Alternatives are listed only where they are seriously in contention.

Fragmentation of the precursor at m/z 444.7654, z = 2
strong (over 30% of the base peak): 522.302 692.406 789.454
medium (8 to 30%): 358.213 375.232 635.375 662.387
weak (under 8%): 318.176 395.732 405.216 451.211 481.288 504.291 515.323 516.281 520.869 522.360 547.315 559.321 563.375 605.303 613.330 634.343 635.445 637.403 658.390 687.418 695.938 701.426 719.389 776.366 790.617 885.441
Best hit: VPGIFISR [99%]
Modified residues: none
Molecular formula: C42H69N11O10
Cleavages seen: 5 of 7
Fragment assignments: 692.406 (y6) | 789.454 (y7) | 522.302 (y4) | 635.375 (y5) | 358.213 (y3-17) | 375.232 (y3) | 504.291 (y4-18) | 318.176 (int. GIF)

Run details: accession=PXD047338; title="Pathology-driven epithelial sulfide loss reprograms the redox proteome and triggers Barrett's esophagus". Sample species: Homo sapiens. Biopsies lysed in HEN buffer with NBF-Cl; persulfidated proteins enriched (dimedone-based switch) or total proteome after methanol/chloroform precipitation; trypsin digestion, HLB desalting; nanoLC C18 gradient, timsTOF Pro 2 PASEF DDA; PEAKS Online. Experimental condition: material: esophageal biopsy. Enzyme used for proteolysis: trypsin. Acquisition was done on timsTOF Pro 2.